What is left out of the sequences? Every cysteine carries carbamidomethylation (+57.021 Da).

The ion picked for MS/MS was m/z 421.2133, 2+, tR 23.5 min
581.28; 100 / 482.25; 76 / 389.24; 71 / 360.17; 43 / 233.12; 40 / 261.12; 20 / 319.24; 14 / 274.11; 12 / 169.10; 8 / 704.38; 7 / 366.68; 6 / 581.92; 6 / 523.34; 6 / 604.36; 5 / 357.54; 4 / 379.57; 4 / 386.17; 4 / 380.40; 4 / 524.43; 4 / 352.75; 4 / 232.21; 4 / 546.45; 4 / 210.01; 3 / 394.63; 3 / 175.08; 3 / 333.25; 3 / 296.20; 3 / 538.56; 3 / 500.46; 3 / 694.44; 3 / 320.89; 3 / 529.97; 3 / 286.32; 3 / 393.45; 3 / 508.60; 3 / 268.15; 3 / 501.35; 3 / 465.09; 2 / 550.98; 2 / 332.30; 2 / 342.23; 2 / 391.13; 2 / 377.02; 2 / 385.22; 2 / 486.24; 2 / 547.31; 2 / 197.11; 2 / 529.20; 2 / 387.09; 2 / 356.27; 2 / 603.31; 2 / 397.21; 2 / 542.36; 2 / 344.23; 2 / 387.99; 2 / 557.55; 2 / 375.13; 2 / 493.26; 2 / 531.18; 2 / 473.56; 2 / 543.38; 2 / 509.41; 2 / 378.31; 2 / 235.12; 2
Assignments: 175.08 y1 +R, 232.21 y2 +G, 319.24 y3 +S, 482.25 y4 +Y, 581.28 y5 +V, 694.44 y6 +I, 261.12 b2 +M(+15.99)I, 360.17 b3 +V, 523.34 b4 +Y, 342.23 b3-H2O, 233.12 a2, 332.30 a3
Proposed peptides:
1. M(+15.99)IVYSGR	high
Modifications: oxidation on M1 | Formula: C36H60N10O11S | Monoisotopic mass: 840.4164 Da | Error: -5.1 ppm | Protein: Seizure 6-like protein (Sez6l, Q6P1D5) | Neutral mass: 840.412 Da

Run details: The study covers Mus musculus and Rattus norvegicus. Sample conditions: method: Orbitrap Elite, nanoLC-MS/MS, CID top-10, positive; genotype: wild type; treatment: affinity purification with anti-His-tag antibody. Enzymatic digestion was performed using trypsin. Fragmentation: CID. Fragment masses are of low resolution, good to about 0.5 m/z.